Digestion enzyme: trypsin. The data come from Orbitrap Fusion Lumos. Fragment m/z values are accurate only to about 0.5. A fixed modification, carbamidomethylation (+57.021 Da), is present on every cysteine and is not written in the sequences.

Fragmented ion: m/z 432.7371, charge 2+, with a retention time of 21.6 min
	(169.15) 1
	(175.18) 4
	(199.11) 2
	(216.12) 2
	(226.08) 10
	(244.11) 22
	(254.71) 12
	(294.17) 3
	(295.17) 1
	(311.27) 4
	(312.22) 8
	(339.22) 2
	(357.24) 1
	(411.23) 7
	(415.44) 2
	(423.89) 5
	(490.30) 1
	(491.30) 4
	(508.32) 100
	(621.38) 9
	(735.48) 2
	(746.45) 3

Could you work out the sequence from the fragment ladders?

Precursor (2+) at m/z 432.7371: neutral mass 863.460 Da.

y-ion ladder, read starting at the C-terminus, from H2O plus a proton (19.018):
y1 175.18: +156.16 = R
y2 312.22: +137.04 = H
y3 411.23: +99.01 = V
y4 508.32: +97.09 = P
y5 621.38: +113.06 = L/I
Gap from the last y ion to MH+: 243.09 = a gap that fits D + K/Q, or E + N, or G + W, or R + S (order open)

Beginning at a proton (1.007), read the b ions from the N-terminus:
b2 244.11: +243.10 = a gap that fits D + K/Q, or E + N, or G + W, or R + S (order open)
b3 357.24: +113.13 = L/I

These singly charged ions give only part of the sequence: [243.10 Da]LPVHR. L is written for L/I.

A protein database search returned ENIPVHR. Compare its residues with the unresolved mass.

EN weighs 243.086, for the gap of 243.10.
Whole peptide: calculated 863.461 Da, measured 863.460.

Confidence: almost certain, 99%
Peak assignments:
y1: 175.18
y2: 312.22
y3: 411.23
y4: 508.32
y4^2+: 254.71
y5: 621.38
y5^2+: 311.27
b2: 244.11
b3: 357.24
y2-H2O: 294.17
y4-NH3: 491.30
b2-H2O: 226.08
b3-H2O: 339.22
a2: 216.12
p-H2O^2+: 423.89